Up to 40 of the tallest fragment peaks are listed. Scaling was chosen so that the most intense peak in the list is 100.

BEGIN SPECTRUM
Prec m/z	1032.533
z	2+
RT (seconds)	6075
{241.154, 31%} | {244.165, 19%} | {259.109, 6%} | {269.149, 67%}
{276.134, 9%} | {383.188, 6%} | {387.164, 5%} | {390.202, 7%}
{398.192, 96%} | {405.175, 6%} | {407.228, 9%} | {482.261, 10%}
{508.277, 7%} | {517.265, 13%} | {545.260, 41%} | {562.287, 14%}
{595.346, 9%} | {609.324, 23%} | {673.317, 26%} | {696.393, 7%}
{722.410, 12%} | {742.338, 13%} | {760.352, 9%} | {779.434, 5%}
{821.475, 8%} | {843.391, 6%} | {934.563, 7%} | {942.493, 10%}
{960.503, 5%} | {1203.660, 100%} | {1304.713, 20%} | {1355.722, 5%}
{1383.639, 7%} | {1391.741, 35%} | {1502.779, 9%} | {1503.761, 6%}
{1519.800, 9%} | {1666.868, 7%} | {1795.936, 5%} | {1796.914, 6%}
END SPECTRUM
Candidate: (+26)-IEEFQSTPGDIVITTYPK 90%
Mods: an acetaldehyde adduct on the N-terminus; Calculated mass: 2063.0463 Da; Explained intensity: 88%; Cleavages seen: 13 of 17; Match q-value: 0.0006; Precursor neutral mass: 2063.051 Da; Residues whose order the peaks leave open: I1-E2, P8-D10, P17-K18
Marked peaks:
1203.66 → y11
398.19 → b3
269.15 → b2
545.26 → b4
1391.74 → y13
241.15 → a2
673.32 → b5
609.32 → y5
1304.71 → y12
244.17 → y2
517.27 → a4
742.34 → b6-H2O
722.41 → y6
482.26 → internal PGDIV
1502.78 → y14-NH3
595.35 → internal PGDIVI
1519.80 → y14
276.13 → internal FQ
407.23 → y3
760.35 → b6
821.48 → y7
508.28 → y4
1666.87 → y15
934.56 → y8
390.20 → y3-NH3
405.18 → internal EFQ
843.39 → b7-H2O
387.16 → internal EFQ-H2O

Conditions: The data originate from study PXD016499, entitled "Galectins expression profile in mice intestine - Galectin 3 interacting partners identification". The sample was sourced from Mus musculus. Experimental condition: strain: C57BL/6; material: jejunum enterocytes. The protein sample was treated with trypsin for digestion. Frag. method: HCD.